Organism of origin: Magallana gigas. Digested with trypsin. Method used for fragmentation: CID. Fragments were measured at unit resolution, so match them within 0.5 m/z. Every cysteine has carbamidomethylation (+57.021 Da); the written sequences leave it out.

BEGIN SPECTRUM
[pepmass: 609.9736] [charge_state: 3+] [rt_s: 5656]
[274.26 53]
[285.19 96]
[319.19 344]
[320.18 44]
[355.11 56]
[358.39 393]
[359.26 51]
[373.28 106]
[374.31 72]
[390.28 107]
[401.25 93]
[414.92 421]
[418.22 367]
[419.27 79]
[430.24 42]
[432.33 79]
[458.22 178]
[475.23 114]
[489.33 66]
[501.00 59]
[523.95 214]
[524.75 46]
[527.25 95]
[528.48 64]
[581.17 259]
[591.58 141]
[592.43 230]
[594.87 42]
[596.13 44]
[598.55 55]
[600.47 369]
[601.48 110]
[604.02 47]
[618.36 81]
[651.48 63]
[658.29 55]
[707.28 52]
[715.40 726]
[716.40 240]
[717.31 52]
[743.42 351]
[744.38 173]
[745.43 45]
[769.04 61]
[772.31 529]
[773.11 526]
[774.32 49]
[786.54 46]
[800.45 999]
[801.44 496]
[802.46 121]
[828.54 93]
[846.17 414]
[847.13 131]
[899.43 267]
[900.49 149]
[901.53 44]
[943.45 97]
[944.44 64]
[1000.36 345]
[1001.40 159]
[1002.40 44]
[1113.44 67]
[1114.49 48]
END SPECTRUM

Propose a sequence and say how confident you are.
HFLEMNIDLPEDKAR - 99%

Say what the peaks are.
{"489.33": "y_4", "618.36": "y_5", "715.40": "y_6", "358.39": "y_6 2+", "828.54": "y_7", "414.92": "y_7 2+", "943.45": "y_8", "651.48": "y_11 2+", "846.17": "y_14 2+", "285.19": "b_2", "527.25": "b_4", "658.29": "b_5", "1000.36": "b_8", "501.00": "b_8 2+", "1113.44": "b_9", "772.31": "b_6 or y_13 2+", "716.40": "y_6 iso1", "944.44": "y_8 iso1", "1001.40": "b_8 iso1", "1114.49": "b_9 iso1"}